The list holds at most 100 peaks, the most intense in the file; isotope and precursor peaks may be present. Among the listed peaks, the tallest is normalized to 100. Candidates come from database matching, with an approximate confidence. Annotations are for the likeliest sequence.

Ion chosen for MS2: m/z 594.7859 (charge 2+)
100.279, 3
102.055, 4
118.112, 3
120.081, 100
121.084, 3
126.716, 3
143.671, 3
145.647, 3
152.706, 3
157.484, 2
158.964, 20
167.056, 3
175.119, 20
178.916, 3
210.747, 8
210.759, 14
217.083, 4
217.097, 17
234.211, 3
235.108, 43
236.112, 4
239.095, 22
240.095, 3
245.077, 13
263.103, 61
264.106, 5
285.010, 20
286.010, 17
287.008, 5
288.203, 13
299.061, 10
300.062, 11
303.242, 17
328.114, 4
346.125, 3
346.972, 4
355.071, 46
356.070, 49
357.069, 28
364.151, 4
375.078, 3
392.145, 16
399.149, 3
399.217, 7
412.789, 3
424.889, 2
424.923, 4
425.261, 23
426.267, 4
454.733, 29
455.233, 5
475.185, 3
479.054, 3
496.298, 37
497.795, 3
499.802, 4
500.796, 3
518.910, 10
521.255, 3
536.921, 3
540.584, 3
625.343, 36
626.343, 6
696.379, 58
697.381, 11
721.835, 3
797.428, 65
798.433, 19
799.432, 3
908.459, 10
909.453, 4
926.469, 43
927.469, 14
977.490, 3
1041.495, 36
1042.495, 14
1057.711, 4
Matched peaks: 175.119 y1 +R, 288.203 y2 +I, 425.261 y3 +H, 496.298 y4 +A, 625.343 y5 +E, 696.379 y6 +A, 797.428 y7 +T, 399.217 y7++, 926.469 y8 +E, 1041.495 y9 +D, 521.255 y9++, 263.103 b2 +FD, 392.145 b3 +E, 908.459 y8-H2O, 454.733 y8-H2O++, 475.185 b4-H2O, 235.108 a2, 364.151 a3, 217.083 internal DE-CO, 245.077 internal DE, 328.114 internal DET-H2O, 346.125 internal DET, 102.055 immonium E, 120.081 immonium F, 121.084 immonium F iso1, 236.112 a2 iso1, 264.106 b2 iso1, 426.267 y3 iso1, 455.233 y8-H2O++ iso1, 626.343 y5 iso1, 697.381 y6 iso1, 798.433 y7 iso1, 799.432 y7 iso2, 927.469 y8 iso1, 1042.495 y9 iso1
Sequence: FDETAEAHIR
Chance of being right: 0.99
Precursor mass error: +0.1 ppm; Organism: Synechocystis sp.; Residues the ladder does not order: none

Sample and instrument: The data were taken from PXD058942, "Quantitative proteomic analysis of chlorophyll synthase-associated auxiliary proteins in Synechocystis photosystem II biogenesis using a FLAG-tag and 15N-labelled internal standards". Species of origin: Synechocystis sp. PCC 6803. The study examines how chlorophyll synthase (ChlG) associates with Ycf39 and the high-light-inducible proteins HliC and HliD during photosystem II biogenesis in Synechocystis. FLAG-tagged ChlG complexes were pulled down from thylakoid membranes and quantified by mass spectrometry against 15N-labelled artificial protein standards. The deposited runs are two replicate pulldowns from the HliC knock-out strain after a shift to high light. Thylakoid membranes solubilized with dodecyl-maltoside and glycol-diosgenin; anti-FLAG immunoaffinity purification of FLAG-ChlG; eluate spiked with 15N-labelled concatenated peptide standard; Lys-C/trypsin digestion; LC-MS/MS on Q Exactive HF. The sample: strain: FLAG-ChlG/ΔchlG/ΔhliC; genotype: FLAG-tagged ChlG, chlG deletion, hliC knockout; material: thylakoid membranes; treatment: high light (300 µmol photons m-2 s-1); time: 2 h high light; medium: BG11; extract: anti-FLAG pulldown of FLAG-ChlG complexes. Protein digestion was performed with trypsin. Acquisition was done on Q Exactive HF.